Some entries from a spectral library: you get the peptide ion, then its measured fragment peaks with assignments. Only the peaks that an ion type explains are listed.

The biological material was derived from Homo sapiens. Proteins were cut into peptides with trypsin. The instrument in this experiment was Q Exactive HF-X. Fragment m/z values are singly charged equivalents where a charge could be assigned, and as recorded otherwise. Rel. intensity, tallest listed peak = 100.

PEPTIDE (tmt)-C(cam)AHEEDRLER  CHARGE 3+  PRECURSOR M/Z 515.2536
m/z 102.055 intensité 8 imm E
m/z 110.072 intensité 63 imm H
m/z 112.087 intensité 15 imm R-NH3
m/z 158.093 intensité 6 y1-NH3
m/z 175.120 intensité 70 y1
m/z 230.171 intensité 22 cleaved tag
m/z 299.653 intensité 13 b3++
m/z 344.691 intensité 17 y5++
m/z 362.207 intensité 11 a1
m/z 364.175 intensité 11 b4++
m/z 390.202 intensité 23 b1
m/z 417.247 intensité 8 y3
m/z 428.696 intensité 7 b5++
m/z 433.245 intensité 9 a2
m/z 461.240 intensité 20 b2
m/z 555.748 intensité 4 b7-NH3++
m/z 570.304 intensité 80 a3
m/z 573.349 intensité 37 y4
m/z 598.299 intensité 19 b3
m/z 817.419 intensité 16 y6
m/z 929.435 intensité 6 y7-NH3
m/z 1543.752 intensité 100 p
Estimated confidence: 0.99